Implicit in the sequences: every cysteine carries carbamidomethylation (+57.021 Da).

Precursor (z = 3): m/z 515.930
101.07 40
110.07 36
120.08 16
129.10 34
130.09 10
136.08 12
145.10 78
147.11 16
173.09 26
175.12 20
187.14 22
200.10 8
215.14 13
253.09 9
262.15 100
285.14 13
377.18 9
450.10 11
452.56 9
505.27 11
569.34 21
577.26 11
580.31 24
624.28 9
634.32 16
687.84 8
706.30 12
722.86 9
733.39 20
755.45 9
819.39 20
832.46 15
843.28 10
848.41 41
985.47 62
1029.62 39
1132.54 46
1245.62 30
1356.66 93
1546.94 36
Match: TAQLFHDVEKDSR - 0.90
Modifications: none; Calculated mass: 1544.7583 Da; Cleavages seen: 12 of 12; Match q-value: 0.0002; Order not shown by the fragments: none
Fragment annotation:
| m/z | ion |
|---|---|
| 175.12 | y1 |
| 262.15 | y2 |
| 377.18 | y3 |
| 505.27 | y4 |
| 634.32 | y5 |
| 733.39 | y6 |
| 848.41 | y7 |
| 985.47 | y8 |
| 1132.54 | y9 |
| 1245.62 | y10 |
| 722.86 | y12^2 |
| 173.09 | b2 |
| 1356.66 | y11-NH3 |
| 145.10 | a2 |
| 200.10 | AQ internal |
| 253.09 | HD internal |
| 285.14 | FH internal |
| 101.07 | imm. Q |
| 110.07 | imm. H |
| 120.08 | imm. F |

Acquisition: The sample derives from Trypanosoma brucei. Conditions of this sample: material: cells; time: bloodstream form. The digesting enzyme was trypsin. The experiment used Q Exactive as its mass spectrometer. Note that fragments of known charge are reported as if singly charged.